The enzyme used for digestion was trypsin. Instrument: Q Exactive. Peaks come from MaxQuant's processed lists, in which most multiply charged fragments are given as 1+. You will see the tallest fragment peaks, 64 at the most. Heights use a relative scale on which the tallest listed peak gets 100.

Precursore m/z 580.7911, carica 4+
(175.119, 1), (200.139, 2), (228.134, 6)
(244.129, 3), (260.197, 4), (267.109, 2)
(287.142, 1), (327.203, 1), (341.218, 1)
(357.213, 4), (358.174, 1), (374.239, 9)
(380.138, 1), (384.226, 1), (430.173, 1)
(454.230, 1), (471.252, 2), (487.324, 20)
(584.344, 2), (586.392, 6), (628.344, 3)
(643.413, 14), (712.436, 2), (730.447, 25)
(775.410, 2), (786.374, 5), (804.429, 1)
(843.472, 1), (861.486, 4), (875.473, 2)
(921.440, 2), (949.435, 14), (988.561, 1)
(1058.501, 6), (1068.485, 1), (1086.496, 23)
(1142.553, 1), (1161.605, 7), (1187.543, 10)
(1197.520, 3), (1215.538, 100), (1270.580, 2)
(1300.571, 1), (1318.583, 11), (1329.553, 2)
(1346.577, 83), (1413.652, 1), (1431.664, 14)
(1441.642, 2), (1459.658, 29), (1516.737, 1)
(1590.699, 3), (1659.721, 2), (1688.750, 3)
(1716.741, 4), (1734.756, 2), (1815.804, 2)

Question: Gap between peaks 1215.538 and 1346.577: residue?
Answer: Spacing 131.039 -> methionine (M), residue mass 131.040.

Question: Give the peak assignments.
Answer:
260.197	y(2)
374.239	y(3)
487.324	y(4)
586.392	y(5)
643.413	y(6)
730.447	y(7)
861.486	y(8)
786.374	b(7)
949.435	b(8)
1086.496	b(9)
1215.538	b(10)
1346.577	b(11)
1459.658	b(12)
1590.699	b(13)
1734.756	b(15)
357.213	y(3)-NH3
712.436	y(7)-H2O
843.472	y(8)-H2O
1068.485	b(9)-H2O
1197.520	b(10)-H2O
1329.553	b(11)-NH3
1441.642	b(12)-H2O
1659.721	b(14)-H2O
1716.741	b(15)-H2O
1815.804	b(16)-H2O
921.440	a(8)
1058.501	a(9)
1187.543	a(10)
1318.583	a(11)
1431.664	a(12)
200.139	IN-CO internal
228.134	IN internal
244.129	SGV internal
267.109	HE internal
327.203	VIN internal
341.218	INL internal
384.226	GVIN internal
430.173	YHE internal

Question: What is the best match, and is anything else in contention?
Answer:
1. TREGNDLYHEMIMSGVINLK 99%